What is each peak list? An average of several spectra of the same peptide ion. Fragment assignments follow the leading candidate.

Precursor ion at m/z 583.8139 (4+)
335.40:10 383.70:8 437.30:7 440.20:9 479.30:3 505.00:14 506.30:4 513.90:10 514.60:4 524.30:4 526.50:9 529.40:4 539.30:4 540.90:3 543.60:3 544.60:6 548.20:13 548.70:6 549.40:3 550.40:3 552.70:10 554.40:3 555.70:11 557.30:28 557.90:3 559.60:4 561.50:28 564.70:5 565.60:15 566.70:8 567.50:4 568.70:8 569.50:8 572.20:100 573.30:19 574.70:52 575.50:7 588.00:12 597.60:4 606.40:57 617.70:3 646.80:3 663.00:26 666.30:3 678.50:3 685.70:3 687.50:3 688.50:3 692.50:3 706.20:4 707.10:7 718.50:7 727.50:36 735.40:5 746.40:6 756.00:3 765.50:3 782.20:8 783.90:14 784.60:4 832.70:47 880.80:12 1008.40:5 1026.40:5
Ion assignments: {"572.20": "b5", "606.40": "y11^2", "832.70": "y15^2", "727.50": "y13^2", "561.50": "b10^2", "663.00": "y12^2", "573.30": "b5 M+1", "783.90": "y14^2", "505.00": "y5", "880.80": "y16^2", "335.40": "b6^2", "513.90": "y9^2", "440.20": "b8^2", "383.70": "b7^2", "568.70": "y10-18^2", "782.20": "y7", "1026.40": "y9"}
Ranking:
* HASYIPPLELGKPFYNSTVAK: near certain
Modifications: none; Monoisotopic mass: 2331.2263 Da; Explained intensity: 56%; Bonds covered: 9 of 20; Taxon: Schizosaccharomyces pombe; Order not fixed by the main ion series: H1-I5, G11-K12, P13-F14, Y15-N16, S17-K21

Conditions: Species sampled: Schizosaccharomyces pombe. Peptides were fragmented with CID. Fragments were measured at unit resolution, so match them within 0.5 m/z.